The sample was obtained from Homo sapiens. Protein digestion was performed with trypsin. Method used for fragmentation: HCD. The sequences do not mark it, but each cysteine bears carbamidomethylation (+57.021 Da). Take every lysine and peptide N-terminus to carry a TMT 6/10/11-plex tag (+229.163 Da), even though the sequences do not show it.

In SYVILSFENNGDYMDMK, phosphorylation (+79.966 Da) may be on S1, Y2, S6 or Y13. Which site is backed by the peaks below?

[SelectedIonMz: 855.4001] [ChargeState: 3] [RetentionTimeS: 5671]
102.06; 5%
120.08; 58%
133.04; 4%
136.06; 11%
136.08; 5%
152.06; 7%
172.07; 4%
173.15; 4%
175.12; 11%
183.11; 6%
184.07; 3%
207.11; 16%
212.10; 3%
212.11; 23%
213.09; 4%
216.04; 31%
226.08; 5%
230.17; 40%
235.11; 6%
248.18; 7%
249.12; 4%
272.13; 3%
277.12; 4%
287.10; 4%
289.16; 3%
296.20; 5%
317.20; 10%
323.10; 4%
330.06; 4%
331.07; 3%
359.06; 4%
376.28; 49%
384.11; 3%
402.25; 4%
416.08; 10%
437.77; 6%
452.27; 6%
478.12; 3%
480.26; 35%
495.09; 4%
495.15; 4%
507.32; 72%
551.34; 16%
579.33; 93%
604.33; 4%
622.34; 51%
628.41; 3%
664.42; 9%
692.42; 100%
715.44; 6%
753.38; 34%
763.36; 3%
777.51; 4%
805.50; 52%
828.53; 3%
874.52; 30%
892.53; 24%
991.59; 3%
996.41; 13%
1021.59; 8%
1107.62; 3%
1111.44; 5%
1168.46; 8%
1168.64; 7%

What is seen for b6 at 892.53, y5 at 996.41 and y7 at 1168.46 fits Y13 and does not fit S6. b3 at 579.33, b4 at 692.42 and b5 at 805.50 can be matched with the modification on Y13, but not with it on Y2. The site that agrees with b3 at 579.33, b4 at 692.42 and b5 at 805.50 is Y13 and not S1. The site is Y13, that is, SYVILSFENNGDY(ph)MDMK.

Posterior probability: 0.99
Explained peaks:
102.06  Imm-E
120.08  Imm-F
136.08  Imm-Y
172.07  internal-NG
207.11  internal-SF-CO
216.04  Imm-Y(ph)
230.17  intact tag
235.11  internal-SF
249.12  internal-FE-CO
277.12  internal-FE
287.10  internal-NGD
317.20  b1
331.07  internal-DY(ph)-CO
359.06  internal-DY(ph)
376.28  y1
416.08  internal-GDY(ph)
452.27  a2
480.26  b2
507.32  y2
551.34  a3
579.33  b3
604.33  y3-H2O
622.34  y3
664.42  a4
692.42  b4
753.38  y4
777.51  a5
805.50  b5
874.52  b6-H2O
892.53  b6
996.41  y5
1021.59  b7-H2O
1111.44  y6
1168.46  y7
1168.64  b8